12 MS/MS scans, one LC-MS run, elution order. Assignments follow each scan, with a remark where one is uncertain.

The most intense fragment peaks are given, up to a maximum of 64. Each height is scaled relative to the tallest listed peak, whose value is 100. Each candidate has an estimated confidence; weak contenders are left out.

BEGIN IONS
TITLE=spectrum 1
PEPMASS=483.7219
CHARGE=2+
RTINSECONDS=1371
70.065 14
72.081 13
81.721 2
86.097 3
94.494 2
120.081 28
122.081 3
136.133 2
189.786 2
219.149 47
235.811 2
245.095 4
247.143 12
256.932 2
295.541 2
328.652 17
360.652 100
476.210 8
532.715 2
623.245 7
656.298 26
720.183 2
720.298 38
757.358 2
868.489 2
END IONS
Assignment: FVPM(ox)EGDR
How sure: 90%
Protein: Glutamate decarboxylase (gad, P73043)
Peak labels: 476.21 y4+, 623.25 y5+, 720.30 y6+, 360.65 y6++, 247.14 b2+, 656.30 y6-CH4SO+, 328.65 y6-CH4SO++, 219.15 a2+, 245.10 int(PM(ox)), 70.07 imm P, 72.08 imm V, 120.08 imm F

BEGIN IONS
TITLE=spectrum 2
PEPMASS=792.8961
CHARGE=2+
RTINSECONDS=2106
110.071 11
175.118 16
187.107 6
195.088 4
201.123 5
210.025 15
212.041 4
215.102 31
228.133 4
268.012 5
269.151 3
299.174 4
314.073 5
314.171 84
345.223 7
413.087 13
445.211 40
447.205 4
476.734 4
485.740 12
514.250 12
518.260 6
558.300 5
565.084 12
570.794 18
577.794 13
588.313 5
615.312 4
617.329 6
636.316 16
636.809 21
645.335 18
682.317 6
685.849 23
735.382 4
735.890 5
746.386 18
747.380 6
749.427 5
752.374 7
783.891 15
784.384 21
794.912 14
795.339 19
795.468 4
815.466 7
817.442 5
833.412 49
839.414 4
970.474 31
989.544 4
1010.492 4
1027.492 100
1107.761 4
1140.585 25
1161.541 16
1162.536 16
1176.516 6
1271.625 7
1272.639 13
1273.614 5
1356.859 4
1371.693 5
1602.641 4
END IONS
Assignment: DVVMIGHSTGGGEVAR
How sure: 99%
Protein: Non-heme chloroperoxidase (sll5080, Q6ZEQ0)
Peak labels: 175.12 y1+, 345.22 y3+, 588.31 y6+, 645.34 y7+, 746.39 y8+, 833.41 y9+, 970.47 y10+, 485.74 y10++, 1027.49 y11+, 514.25 y11++, 1140.59 y12+, 570.79 y12++, 1271.63 y13+, 636.32 y13++, 685.85 y14++, 735.38 y15++, 215.10 b2+, 314.17 b3+, 445.21 b4+, 558.30 b5+, 615.31 b6+, 752.37 b7+, 839.41 b8+, 476.73 y10-H2O++, 187.11 a2+, 783.89 precursor-H2O++, 784.38 precursor-NH3++, 195.09 int(GH), 110.07 imm H, 735.89 y15++ isotope

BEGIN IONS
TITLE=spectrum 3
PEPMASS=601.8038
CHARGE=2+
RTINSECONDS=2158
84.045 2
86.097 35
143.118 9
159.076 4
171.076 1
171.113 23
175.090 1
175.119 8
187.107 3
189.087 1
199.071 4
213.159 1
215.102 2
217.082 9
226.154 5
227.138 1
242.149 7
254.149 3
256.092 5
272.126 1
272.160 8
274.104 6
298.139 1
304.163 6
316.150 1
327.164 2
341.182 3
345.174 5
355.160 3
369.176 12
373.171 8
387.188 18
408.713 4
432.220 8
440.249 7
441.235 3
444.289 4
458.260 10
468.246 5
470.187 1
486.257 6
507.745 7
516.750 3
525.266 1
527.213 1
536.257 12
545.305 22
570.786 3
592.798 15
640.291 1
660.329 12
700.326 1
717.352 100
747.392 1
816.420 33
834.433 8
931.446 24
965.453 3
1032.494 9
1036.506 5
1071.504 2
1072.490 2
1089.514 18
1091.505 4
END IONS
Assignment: GLTAC(cam)LEPWR
How sure: 70%
Next best: LGTAC(cam)LEPWR - 20%
Peak labels, assuming the first: 175.12 y1+, 931.45 y7+, 1032.49 y8+, 516.75 y8++, 171.11 b2+, 272.16 b3+, 507.75 y8-H2O++, 254.15 b3-H2O+, 143.12 a2+, 592.80 precursor-H2O++, 84.05 imm E-H2O, 86.10 imm L/I

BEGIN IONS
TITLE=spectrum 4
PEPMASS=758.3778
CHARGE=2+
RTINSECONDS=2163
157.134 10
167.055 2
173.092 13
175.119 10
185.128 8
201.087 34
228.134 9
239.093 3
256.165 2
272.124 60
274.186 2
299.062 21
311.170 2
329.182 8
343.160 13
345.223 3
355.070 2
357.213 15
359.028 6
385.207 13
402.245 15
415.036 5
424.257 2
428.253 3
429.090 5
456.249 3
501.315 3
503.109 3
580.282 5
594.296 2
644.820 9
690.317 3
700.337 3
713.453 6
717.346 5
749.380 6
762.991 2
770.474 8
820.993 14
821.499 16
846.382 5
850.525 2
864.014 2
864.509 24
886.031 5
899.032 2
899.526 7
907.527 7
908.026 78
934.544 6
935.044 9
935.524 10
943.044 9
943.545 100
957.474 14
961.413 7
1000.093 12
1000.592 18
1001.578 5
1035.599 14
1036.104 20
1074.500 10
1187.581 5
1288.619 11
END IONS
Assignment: VQTILDEHYQNR
How sure: 90%
Protein: D-alanyl-D-alanine carboxypeptidase (slr1924, P74474)
Peak labels: 175.12 y1+, 580.28 y4+, 717.35 y5+, 846.38 y6+, 961.41 y7+, 1074.50 y8+, 1187.58 y9+, 594.30 y9++, 1288.62 y10+, 644.82 y10++, 228.13 b2+, 329.18 b3+, 700.34 y11-NH3++, 311.17 b3-H2O+, 424.26 b4-H2O+, 749.38 precursor-H2O++

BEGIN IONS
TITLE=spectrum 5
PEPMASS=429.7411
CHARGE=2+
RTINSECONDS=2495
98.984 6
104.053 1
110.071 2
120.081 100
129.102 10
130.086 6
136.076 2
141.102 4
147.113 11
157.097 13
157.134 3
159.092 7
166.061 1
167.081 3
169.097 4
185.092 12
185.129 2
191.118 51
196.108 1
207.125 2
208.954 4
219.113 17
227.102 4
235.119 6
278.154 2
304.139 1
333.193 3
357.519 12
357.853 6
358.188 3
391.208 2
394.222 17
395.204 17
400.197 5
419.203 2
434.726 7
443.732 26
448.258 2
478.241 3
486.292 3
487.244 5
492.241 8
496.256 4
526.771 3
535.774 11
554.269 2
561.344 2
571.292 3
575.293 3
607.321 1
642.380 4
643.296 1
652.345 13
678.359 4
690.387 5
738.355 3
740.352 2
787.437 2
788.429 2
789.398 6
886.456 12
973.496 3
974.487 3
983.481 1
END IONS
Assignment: APELGLMK
How sure: 90%
Protein: Glucose-1-phosphate adenylyltransferase (glgC, P52415)
Peak labels: 147.11 y1+, 278.15 y2+, 448.26 y4+, 561.34 y5+, 690.39 y6+, 787.44 y7+, 394.22 y7++, 169.10 b2+, 129.10 y1-H2O+, 130.09 y1-NH3+, 141.10 a2+, 104.05 imm M

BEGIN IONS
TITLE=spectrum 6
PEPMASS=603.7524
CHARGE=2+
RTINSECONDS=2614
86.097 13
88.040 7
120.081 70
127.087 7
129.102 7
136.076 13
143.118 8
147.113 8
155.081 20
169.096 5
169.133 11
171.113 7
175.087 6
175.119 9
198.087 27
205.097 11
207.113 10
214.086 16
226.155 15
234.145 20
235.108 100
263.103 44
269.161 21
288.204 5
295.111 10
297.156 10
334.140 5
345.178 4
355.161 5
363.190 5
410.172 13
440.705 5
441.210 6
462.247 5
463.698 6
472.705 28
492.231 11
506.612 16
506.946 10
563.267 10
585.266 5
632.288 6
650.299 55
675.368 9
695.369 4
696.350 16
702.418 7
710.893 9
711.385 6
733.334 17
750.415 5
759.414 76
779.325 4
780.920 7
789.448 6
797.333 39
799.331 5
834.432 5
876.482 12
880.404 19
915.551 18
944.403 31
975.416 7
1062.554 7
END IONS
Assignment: DFFM(ox)SAEESK
How sure: 99%
Protein: ATP-dependent Clp protease proteolytic subunit 1 (clpP1, P54416)
Peak labels: 147.11 y1+, 234.15 y2+, 363.19 y3+, 492.23 y4+, 563.27 y5+, 650.30 y6+, 797.33 y7+, 944.40 y8+, 472.71 y8++, 263.10 b2+, 410.17 b3+, 129.10 y1-H2O+, 345.18 y3-H2O+, 632.29 y6-H2O+, 733.33 y7-CH4SO+, 779.33 y7-H2O+, 880.40 y8-CH4SO+, 440.71 y8-CH4SO++, 463.70 y8-H2O++, 88.04 a1+, 235.11 a2+, 295.11 int(FM(ox)), 120.08 imm F, 441.21 y8-CH4SO++ isotope

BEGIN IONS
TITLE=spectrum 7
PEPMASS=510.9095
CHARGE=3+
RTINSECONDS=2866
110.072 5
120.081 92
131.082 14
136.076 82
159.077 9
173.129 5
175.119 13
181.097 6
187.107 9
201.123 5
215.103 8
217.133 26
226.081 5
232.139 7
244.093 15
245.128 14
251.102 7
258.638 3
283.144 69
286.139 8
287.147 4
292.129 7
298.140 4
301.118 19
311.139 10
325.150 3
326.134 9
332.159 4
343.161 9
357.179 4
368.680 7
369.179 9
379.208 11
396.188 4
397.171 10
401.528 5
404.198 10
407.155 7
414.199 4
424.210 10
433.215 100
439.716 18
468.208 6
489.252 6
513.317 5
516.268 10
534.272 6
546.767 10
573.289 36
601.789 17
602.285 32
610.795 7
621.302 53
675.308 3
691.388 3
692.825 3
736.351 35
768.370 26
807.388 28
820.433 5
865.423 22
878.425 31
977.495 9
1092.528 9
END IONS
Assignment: FYQDVAAYGHFGR
How sure: 99%
Protein: S-adenosylmethionine synthase (metK, P72871)
Peak labels: 175.12 y1+, 232.14 y2+, 379.21 y3+, 516.27 y4+, 258.64 y4++, 573.29 y5+, 287.15 y5++, 736.35 y6+, 368.68 y6++, 807.39 y7+, 404.20 y7++, 878.43 y8+, 439.72 y8++, 977.50 y9+, 489.25 y9++, 1092.53 y10+, 546.77 y10++, 610.80 y11++, 311.14 b2+, 601.79 y11-H2O++, 602.29 y11-NH3++, 283.14 a2+, 187.11 int(DV-CO), 215.10 int(DV), 244.09 int(QD), 286.14 int(DVA), 292.13 int(YQ), 343.16 int(QDV), 357.18 int(DVAA), 407.16 int(YQD), 414.20 int(QDVA), 110.07 imm H, 120.08 imm F, 136.08 imm Y

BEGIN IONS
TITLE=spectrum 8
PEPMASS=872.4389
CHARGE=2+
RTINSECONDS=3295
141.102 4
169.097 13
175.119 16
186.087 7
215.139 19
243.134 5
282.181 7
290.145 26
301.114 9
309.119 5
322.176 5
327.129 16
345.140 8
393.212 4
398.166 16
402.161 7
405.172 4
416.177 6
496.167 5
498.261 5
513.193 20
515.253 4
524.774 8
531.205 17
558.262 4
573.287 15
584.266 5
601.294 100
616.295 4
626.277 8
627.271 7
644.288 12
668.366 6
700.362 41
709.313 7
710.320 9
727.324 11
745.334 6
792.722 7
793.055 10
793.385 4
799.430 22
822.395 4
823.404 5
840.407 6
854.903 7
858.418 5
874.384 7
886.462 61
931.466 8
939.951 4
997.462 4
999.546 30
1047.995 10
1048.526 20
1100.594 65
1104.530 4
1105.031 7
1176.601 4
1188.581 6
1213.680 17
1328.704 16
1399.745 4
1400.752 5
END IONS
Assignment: ETNADITLSVVPVDDR
How sure: 99%
Protein: Glucose-1-phosphate adenylyltransferase (glgC, P52415)
Peak labels: 175.12 y1+, 290.15 y2+, 405.17 y3+, 601.29 y5+, 700.36 y6+, 799.43 y7+, 886.46 y8+, 999.55 y9+, 1100.59 y10+, 1213.68 y11+, 1328.70 y12+, 1399.75 y13+, 345.14 b3+, 416.18 b4+, 531.21 b5+, 644.29 b6+, 745.33 b7+, 858.42 b8+, 584.27 y5-NH3+, 327.13 b3-H2O+, 398.17 b4-H2O+, 513.19 b5-H2O+, 626.28 b6-H2O+, 727.32 b7-H2O+, 840.41 b8-H2O+, 616.30 a6+, 186.09 int(NA), 215.14 int(IT), 301.11 int(NAD), 402.16 int(TNAD), 1400.75 y13+ isotope

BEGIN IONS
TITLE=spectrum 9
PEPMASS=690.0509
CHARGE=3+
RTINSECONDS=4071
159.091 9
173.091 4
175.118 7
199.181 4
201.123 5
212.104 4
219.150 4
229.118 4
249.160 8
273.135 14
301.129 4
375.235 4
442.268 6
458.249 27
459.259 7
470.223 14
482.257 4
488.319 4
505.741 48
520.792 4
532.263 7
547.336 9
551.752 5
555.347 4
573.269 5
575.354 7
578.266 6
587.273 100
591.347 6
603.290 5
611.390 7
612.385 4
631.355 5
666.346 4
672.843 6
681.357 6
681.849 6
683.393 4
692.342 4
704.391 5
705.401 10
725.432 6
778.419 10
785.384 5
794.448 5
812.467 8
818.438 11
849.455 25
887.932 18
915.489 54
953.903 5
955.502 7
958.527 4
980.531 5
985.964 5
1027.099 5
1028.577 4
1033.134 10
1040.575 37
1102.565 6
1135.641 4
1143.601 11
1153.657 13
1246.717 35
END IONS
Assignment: LRDLLNSLDLPNESIVTR
How sure: 99%
Protein: Sulfite reductase [ferredoxin] (sir, P72854)
Peak labels: 175.12 y1+, 375.24 y3+, 488.32 y4+, 575.35 y5+, 704.39 y6+, 818.44 y7+, 915.49 y8+, 458.25 y8++, 1028.58 y9+, 1143.60 y10+, 611.39 b5+, 725.43 b6+, 812.47 b7+, 1040.58 b9+, 520.79 b9++, 1153.66 b10+, 794.45 b7-H2O+, 1135.64 b10-H2O+

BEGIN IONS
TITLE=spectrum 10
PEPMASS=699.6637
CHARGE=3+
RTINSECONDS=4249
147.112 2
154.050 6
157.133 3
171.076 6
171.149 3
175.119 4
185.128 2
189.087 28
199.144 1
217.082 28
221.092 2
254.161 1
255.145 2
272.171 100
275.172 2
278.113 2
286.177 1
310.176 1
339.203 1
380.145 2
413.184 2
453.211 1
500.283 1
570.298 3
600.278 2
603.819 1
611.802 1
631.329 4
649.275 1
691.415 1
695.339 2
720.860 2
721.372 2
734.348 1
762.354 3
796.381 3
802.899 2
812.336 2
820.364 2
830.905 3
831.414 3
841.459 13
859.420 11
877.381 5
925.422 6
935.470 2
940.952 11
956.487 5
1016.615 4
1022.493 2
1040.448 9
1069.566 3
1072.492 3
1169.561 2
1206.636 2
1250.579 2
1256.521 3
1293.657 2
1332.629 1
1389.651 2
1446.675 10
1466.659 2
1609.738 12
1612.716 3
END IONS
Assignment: SEYGGYFSHLDPLMLDPR
How sure: 99%
Protein: Slr1855 protein (slr1855, P73606)
Peak labels: 175.12 y1+, 272.17 y2+, 500.28 y4+, 631.33 y5+, 841.46 y7+, 956.49 y8+, 1069.57 y9+, 1206.64 y10+, 603.82 y10++, 1293.66 y11+, 830.91 y14++, 859.42 y15++, 940.95 y16++, 217.08 b2+, 380.15 b3+, 1256.52 b11+, 1466.66 b13+, 254.16 y2-H2O+, 255.15 y2-NH3+, 189.09 a2+, 221.09 int(YG), 278.11 int(YGG), 453.21 int(SHLD), 570.30 int(PLMLD)

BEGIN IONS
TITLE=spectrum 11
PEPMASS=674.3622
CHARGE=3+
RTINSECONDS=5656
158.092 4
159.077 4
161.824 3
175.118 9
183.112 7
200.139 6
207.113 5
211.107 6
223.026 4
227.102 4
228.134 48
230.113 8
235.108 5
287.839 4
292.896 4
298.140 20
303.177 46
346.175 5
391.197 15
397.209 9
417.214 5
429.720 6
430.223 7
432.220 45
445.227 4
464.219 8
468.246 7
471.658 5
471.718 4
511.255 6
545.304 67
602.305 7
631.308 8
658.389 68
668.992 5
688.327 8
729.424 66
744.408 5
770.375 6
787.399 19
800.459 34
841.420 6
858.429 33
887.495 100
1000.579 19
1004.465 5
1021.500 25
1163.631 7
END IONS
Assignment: LNYPEAVAYISAAILEGAR
How sure: 99%
Protein: Urease subunit gamma (ureA, P73796)
Peak labels: 175.12 y1+, 303.18 y3+, 432.22 y4+, 545.30 y5+, 658.39 y6+, 729.42 y7+, 800.46 y8+, 887.50 y9+, 1000.58 y10+, 1163.63 y11+, 228.13 b2+, 391.20 b3+, 688.33 b6+, 787.40 b7+, 858.43 b8+, 1021.50 b9+, 158.09 y1-NH3+, 211.11 b2-NH3+, 770.38 b7-NH3+, 1004.47 b9-NH3+, 200.14 a2+, 159.08 int(SA), 207.11 int(AY-CO), 227.10 int(PE), 230.11 int(SAA), 235.11 int(AY), 298.14 int(PEA), 397.21 int(PEAV), 468.25 int(PEAVA), 631.31 int(PEAVAY)

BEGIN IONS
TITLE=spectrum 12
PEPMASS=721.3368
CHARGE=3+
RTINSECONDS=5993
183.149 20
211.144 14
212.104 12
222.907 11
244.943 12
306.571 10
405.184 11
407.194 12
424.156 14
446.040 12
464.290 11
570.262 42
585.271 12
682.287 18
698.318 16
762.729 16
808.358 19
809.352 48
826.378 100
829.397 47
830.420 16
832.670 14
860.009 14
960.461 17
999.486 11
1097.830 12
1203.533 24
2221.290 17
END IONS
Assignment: GGMPLENFLDYVQQYMEK
How sure: 90%
Protein: Cation or drug efflux system protein (slr0369, Q55584)
Peak labels: 407.19 y3+, 570.26 y4+, 698.32 y5+, 826.38 y6+, 1203.53 y9+, 585.27 b6+, 808.36 y6-H2O+, 809.35 y6-NH3+, 405.18 y6-NH3++, 682.29 b7-NH3+, 183.15 int(PL-CO), 211.14 int(PL), 424.16 int(YME)

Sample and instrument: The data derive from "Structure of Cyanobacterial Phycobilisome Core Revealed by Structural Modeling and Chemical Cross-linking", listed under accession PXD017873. The biological material was derived from Synechocystis sp. PCC 6803 substr. GT-S. The study aims to model the structure of the cyanobacterial phycobilisome core and its coupling to the photosystems. Isolated phycobilisome core preparations were cross-linked with an isotope-coded cross-linker, and the cross-links were identified by mass spectrometry. The cross-link restraints were combined with homology modeling. Phycobilisome core was cross-linked with BS3-H12/D12 (10-, 50- or 100-fold excess), quenched with Tris, desalted and acetone precipitated. It was reduced with TCEP, alkylated with iodoacetamide and digested with Lys-C and trypsin, then analysed by LC-MS/MS on a Q Exactive HF. Recorded for this sample: treatment: BS3 chemical cross-linking. The proteins underwent trypsin digestion. The peptides were measured on Q Exactive HF.